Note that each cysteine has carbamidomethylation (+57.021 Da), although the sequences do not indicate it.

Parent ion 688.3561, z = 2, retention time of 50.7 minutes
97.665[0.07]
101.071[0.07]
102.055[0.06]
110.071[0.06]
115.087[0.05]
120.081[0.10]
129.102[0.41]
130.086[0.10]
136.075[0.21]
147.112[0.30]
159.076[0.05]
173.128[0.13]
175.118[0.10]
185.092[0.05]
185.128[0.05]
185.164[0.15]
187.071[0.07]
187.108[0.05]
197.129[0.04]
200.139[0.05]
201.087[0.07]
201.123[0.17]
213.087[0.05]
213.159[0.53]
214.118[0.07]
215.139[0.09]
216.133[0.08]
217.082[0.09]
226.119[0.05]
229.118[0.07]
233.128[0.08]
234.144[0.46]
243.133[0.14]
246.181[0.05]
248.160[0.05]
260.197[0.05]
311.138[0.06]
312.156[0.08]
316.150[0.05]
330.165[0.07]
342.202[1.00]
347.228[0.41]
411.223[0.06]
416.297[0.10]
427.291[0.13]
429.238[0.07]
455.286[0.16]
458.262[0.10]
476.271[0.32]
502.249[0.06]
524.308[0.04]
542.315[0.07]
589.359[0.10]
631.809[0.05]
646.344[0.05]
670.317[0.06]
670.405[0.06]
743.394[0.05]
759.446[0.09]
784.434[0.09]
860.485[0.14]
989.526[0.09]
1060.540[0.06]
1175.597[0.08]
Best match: LSDAQ[+0.9840]TIDDLRK
Confidence: almost certain, 99%
PTMs: deamidation on Q5
Precursor error: -1.0 ppm
Intensity explained: 22%
Bond coverage: 9 of 11
Precursor neutral mass: 1374.698 Da
Order not fixed by the main ion series: L10-R11
Fragment assignments: 129.102: y1-H2O; 130.086: y1-NH3; 147.112: y1; 173.128: a2; 201.123: b2; 316.150: b3; 416.297: y3; 631.809: y11++; 646.344: y5; 759.446: y6; 860.485: y7; 989.526: y8; 1175.597: y10

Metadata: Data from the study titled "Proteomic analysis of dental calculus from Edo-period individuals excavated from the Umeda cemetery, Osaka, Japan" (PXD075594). Digestion enzyme: trypsin. Instrument: Q Exactive Plus (fragmentation by HCD).